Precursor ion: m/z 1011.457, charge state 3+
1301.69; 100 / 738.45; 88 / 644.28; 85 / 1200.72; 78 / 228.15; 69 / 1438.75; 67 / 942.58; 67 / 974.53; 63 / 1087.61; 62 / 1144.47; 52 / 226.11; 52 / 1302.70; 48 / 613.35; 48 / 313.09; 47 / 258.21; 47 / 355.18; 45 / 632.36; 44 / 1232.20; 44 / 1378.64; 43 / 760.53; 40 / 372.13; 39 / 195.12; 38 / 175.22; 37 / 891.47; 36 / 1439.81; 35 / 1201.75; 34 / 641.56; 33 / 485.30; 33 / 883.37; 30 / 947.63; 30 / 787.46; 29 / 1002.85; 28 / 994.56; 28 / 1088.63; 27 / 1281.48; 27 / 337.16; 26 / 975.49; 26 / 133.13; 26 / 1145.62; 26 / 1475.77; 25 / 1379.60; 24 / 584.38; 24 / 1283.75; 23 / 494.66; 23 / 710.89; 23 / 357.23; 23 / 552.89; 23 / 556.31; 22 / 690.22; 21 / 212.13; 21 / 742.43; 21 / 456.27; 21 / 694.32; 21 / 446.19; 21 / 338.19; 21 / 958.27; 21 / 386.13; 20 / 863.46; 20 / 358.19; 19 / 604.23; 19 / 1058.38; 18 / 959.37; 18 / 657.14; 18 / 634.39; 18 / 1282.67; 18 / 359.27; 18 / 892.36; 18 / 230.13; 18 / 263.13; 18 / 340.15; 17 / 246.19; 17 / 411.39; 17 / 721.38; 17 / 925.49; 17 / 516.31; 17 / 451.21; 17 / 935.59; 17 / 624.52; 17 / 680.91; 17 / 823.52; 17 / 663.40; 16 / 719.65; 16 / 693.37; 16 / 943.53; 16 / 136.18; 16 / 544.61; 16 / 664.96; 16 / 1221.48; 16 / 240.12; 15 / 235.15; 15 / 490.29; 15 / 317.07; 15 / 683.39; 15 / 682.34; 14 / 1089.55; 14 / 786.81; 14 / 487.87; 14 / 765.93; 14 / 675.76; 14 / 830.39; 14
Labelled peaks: 136.18: Y immonium; 175.22: y1+; 195.12: b2-NH3+; 212.13: b2+; 372.13: b3+; 451.21: b4-H2O+; 613.35: y4+; 641.56: y10++; 738.45: y12++; 742.43: y5+; 786.81: y13++; 823.52: y6-H2O+; 925.49: y7-NH3+; 942.58: y7+; 943.53: y7+ iso1; 1087.61: b19-H2O++; 1144.47: y9+; 1145.62: y9+ iso1; 1232.20: y20++; 1281.48: y10+; 1378.64: y11+; 1379.60: y11+ iso1; 1475.77: y12+
Matches: {"NPC(+57.02)PTPPYHHQMPPPHSDTVEFYQR": "99%"}
Modifications: carbamidomethylation on C3 | Monoisotopic mass: 3031.3494 Da | Matched intensity: 27% | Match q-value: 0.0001 | Source protein: CCR4-NOT transcription complex subunit 3 (CNOT3, O75175) | Protein positions: 641-665 | Species: Homo sapiens | Stretches of unproven order: N1-P2, P4-T5, P6-M12, S17-D18, T19-V20, F22-Q24

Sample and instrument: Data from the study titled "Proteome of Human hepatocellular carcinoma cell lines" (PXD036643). The specimen is from Homo sapiens. Conditions of this sample: run type: fraction series; strain: HCCLM3; material: cultured cells; health: hepatocellular carcinoma; medium: DMEM with 10% fetal bovine serum; extract: whole-cell lysate tryptic peptides, high-pH reversed-phase fractionated; fraction: 4. Peptides were produced with trypsin as the protease. Fragmentation by HCD; spectra measured on Q Exactive HF. MS2 resolution: low (0.5 m/z tolerance).